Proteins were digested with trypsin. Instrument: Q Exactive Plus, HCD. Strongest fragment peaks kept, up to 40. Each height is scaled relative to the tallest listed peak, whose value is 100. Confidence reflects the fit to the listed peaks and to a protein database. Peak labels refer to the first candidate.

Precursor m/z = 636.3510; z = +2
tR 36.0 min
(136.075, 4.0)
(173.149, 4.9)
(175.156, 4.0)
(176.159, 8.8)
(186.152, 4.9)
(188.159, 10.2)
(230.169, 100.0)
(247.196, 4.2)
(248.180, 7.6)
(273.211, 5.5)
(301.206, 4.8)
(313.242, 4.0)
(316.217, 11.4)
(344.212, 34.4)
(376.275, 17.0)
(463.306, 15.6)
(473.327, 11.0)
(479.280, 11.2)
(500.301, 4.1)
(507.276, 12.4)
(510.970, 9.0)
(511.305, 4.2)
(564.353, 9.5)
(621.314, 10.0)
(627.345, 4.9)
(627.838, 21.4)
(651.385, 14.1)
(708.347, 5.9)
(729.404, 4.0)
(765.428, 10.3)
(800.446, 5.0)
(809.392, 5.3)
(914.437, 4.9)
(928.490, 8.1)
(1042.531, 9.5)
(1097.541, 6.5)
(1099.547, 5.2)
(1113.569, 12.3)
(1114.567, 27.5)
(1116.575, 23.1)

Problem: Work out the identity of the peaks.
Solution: 230.17 whole tag, 344.21 b1, 627.84 prec-NH3++, 376.28 y1, 463.31 y2, 651.39 y4, 507.28 b2, 316.22 a1, 479.28 a2, 765.43 y5, 621.31 b3, 564.35 y3, 928.49 y6, 708.35 b4, 809.39 b5, 627.35 prec-H2O++, 136.08 immonium Y

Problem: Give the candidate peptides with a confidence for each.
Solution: [TMT6plex]-NYNSTSK[TMT6plex] (99%)

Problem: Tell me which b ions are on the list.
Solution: b1, b2, b3, b4 and b5.

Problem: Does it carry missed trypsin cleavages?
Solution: None.